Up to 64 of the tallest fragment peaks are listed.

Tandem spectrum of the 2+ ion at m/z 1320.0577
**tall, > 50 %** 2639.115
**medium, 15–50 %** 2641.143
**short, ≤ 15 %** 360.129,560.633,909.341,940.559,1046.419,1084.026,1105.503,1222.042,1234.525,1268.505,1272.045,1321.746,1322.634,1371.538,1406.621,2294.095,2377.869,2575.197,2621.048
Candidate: GSGESGIQNSETSPGM(+15.99)FNFDTFWK (prob. 0.60)
Precursor neutral mass: 2638.101 Da
Peak identities: 1046.419 b11, 1234.525 b13

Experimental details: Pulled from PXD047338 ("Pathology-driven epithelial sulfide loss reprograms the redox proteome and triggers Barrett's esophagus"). Sample from Homo sapiens. Sample details: material: esophageal biopsy. Digestion of the proteins employed trypsin. Acquisition instrument: timsTOF Pro 2.